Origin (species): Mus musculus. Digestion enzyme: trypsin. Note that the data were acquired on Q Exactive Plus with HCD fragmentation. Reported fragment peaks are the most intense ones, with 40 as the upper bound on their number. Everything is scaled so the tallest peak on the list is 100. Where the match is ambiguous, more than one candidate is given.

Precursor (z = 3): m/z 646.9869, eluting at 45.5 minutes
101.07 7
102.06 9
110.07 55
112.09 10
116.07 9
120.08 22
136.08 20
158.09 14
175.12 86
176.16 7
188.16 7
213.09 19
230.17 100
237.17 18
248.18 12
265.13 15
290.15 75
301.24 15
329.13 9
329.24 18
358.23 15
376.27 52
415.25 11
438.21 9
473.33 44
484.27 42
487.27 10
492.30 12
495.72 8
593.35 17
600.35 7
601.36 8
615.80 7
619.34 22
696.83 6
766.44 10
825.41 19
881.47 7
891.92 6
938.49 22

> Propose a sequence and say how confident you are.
{"[TMT6plex]-VYTLNEDRQWDDR": 0.99}

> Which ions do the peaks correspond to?
Q immonium at 101.07, E immonium at 102.06, R-NH3 immonium at 112.09, Y immonium at 136.08, y1-NH3 at 158.09, y1 at 175.12, whole tag at 230.17, y2 at 290.15, a1 at 301.24, b1 at 329.24, y6^2 at 438.21, b2 at 492.30, y7^2 at 495.72, b3 at 593.35, b11^2 at 825.41

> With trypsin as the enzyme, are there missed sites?
The sequence shows 1: after R8.